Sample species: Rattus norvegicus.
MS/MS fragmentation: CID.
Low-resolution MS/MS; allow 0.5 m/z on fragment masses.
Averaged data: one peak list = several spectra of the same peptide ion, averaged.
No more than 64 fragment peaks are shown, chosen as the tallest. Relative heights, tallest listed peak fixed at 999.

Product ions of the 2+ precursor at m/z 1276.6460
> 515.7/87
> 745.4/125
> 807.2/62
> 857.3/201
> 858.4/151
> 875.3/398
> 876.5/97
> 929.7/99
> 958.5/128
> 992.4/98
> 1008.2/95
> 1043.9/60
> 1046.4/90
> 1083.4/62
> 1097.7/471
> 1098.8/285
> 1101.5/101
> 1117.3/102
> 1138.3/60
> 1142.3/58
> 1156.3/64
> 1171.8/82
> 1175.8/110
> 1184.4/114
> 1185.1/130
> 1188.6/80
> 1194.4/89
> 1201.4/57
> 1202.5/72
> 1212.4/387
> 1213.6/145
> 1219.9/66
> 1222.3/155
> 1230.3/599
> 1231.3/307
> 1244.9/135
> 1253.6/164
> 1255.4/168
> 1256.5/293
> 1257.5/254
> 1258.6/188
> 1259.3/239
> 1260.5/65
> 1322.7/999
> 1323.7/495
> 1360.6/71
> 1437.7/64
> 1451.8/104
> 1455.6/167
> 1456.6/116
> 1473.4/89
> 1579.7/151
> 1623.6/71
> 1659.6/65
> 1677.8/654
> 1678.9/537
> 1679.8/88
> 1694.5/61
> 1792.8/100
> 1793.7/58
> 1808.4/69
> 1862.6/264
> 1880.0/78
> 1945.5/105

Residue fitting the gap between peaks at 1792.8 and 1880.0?
The observed gap, 87.2, agrees with the residue mass of serine (S), 87.0.

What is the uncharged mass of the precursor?
Neutral mass: 2551.277 Da; formula: (m/z − 1.00728) × 2.

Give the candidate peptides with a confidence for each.
1. LAGTGLC[Carbamidomethyl]SDPEEPGAPAAIMVNLLR: 99%

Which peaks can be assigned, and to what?
y6 745.4
b9-H2O 857.3
y7 858.4
b9 875.3
b11-H2O 1083.4
y10 1097.7
y10 13C 1098.8
b11 1101.5
y22++ 1156.3
a12 1202.5
b12-H2O 1212.4
b12-H2O 13C 1213.6
y24++ 1219.9
b12 1230.3
b12 13C 1231.3
y13 1322.7
y13 13C 1323.7
b15-H2O 1437.7
y14 1451.8
b15 1455.6
b15 13C 1456.6
b17 1623.6
y16 1677.8
y16 13C 1678.9
y17 1792.8
y17 13C 1793.7
y18 1880.0